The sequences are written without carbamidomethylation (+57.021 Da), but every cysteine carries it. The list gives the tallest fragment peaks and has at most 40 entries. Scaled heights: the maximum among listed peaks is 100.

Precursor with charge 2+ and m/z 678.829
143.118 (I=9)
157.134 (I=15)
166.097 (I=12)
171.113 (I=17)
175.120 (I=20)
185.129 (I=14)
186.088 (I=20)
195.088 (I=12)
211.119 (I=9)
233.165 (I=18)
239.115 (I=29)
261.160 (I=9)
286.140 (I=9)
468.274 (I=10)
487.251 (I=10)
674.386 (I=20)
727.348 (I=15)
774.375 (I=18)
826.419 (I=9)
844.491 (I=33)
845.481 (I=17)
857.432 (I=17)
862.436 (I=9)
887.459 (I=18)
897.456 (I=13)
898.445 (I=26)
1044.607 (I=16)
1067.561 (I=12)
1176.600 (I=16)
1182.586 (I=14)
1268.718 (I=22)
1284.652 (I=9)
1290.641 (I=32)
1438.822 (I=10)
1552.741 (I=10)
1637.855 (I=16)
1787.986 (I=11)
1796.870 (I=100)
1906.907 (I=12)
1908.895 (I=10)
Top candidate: VM(ox)FELSFPNEK [tentative]
Identified fragments: {"487.251": "y4"}

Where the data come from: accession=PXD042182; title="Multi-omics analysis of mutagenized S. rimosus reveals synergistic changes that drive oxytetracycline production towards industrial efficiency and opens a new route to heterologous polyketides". The sample was sourced from Streptomyces rimosus subsp. rimosus. Recorded for this sample: material: cells. Proteolytic enzyme: trypsin. The experiment used Q Exactive HF as its mass spectrometer. Fragment m/z values are singly charged equivalents where a charge could be assigned, and as recorded otherwise.